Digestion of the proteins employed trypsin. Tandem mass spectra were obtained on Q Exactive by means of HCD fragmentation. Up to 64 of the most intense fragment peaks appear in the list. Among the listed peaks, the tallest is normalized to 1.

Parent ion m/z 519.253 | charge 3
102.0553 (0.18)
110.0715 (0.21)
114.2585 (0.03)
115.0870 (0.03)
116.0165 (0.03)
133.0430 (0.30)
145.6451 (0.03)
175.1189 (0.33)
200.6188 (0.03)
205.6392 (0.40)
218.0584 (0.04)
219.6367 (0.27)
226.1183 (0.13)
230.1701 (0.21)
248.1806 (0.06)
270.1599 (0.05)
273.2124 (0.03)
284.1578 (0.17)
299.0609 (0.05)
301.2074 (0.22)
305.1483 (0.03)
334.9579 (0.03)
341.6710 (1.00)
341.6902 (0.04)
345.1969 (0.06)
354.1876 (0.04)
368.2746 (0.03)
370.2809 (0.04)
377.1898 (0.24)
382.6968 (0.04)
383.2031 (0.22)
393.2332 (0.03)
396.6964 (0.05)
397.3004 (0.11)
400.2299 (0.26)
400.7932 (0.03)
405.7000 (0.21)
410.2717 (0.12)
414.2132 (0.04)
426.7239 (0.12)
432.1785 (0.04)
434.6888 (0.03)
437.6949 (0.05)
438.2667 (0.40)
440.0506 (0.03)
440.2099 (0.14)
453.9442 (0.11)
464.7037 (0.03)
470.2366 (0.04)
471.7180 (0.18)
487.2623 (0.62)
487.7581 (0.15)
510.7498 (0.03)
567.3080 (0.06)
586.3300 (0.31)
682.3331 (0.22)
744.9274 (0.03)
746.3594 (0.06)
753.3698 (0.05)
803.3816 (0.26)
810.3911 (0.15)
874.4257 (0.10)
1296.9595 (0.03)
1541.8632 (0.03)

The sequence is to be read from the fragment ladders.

Precursor: m/z 519.253; charge: 3+; neutral mass: 1554.737 Da.

y ions read from the C-terminal end; the starting point is water plus a proton (19.018):
y1 175.1189: +156.1011 = R
y3 400.2299: +225.1110 = a gap that fits P + Q (order open)
y4 487.2623: +87.0324 = S
y5 586.3300: +99.0677 = V
y6 746.3594: +160.0294 = C(+57.02)
y7 803.3816: +57.0222 = G
y8 874.4257: +71.0441 = A
Delta (MH+ - last y): 681.32 = an unresolved gap

For the b series, read from the N-terminus and start from a proton (1.007):
b1 301.2074: +300.2001 = A with the terminal +229.16
b2 438.2667: +137.0593 = H
b3 567.3080: +129.0413 = E
b4 682.3331: +115.0251 = D
b5 753.3698: +71.0367 = A
b6 810.3911: +57.0213 = G

From these steps alone: [TMT6plex]-AHEDAGC[Carbamidomethyl]VS[225.1110 Da]R.

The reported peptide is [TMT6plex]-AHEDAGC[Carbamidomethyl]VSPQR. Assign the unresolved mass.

225.1110: PQ, 225.111 by calculation
Total: 1554.741 Da calculated, 1554.737 Da from the precursor.

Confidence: 99%
Peak annotations: 175.1189 is y1; 400.2299 is y3; 200.6188 is y3^2; 487.2623 is y4; 586.3300 is y5; 746.3594 is y6; 803.3816 is y7; 874.4257 is y8; 301.2074 is b1; 438.2667 is b2; 219.6367 is b2^2; 567.3080 is b3; 284.1578 is b3^2; 682.3331 is b4; 341.6710 is b4^2; 753.3698 is b5; 377.1898 is b5^2; 810.3911 is b6; 405.7000 is b6^2; 383.2031 is y3-NH3; 470.2366 is y4-NH3; 396.6964 is b6-H2O^2; 273.2124 is a1; 410.2717 is a2; 218.0584 is GC[Carbamidomethyl] internal; 226.1183 is PQ internal; 102.0553 is imm(E); 110.0715 is imm(H); 133.0430 is imm(C(cam)); 230.1701 is intact tag